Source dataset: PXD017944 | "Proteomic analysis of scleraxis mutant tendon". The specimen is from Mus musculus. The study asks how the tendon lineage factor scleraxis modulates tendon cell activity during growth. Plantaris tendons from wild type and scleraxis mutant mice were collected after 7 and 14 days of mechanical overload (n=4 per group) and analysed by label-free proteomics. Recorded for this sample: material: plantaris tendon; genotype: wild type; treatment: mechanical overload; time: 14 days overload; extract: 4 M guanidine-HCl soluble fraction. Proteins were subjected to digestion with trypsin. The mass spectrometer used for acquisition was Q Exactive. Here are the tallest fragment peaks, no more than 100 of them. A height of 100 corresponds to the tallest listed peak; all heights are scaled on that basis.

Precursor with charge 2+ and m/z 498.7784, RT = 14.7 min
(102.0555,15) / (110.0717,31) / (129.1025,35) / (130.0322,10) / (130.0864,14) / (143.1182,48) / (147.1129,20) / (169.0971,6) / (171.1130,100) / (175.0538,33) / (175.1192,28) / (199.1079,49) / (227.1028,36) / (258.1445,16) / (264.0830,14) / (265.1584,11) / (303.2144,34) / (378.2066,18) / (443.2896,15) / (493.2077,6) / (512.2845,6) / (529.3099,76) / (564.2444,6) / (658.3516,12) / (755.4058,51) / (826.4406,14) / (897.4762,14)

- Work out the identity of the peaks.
  - 175.1192: y1
- 303.2144: y2
- 529.3099: y4
- 265.1584: y4²⁺
- 658.3516: y5
- 755.4058: y6
- 378.2066: y6²⁺
- 826.4406: y7
- 897.4762: y8
- 171.1130: b2
- 512.2845: y4-NH3
- 143.1182: a2
- 169.0971: internal-AP
- 199.1079: internal-PE-CO
- 227.1028: internal-PE
- 258.1445: internal-EK
- 102.0555: Imm-E

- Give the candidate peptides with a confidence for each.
  - VAAPEPEKR 99%

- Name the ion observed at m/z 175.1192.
  The ion at m/z 175.1192 is y1, corresponding to the last residue (R), charge 1+.

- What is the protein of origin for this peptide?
  Inhibitor of nuclear factor kappa-B kinase-interacting protein (Ikbip, Q9DBZ1), residues 14 to 22.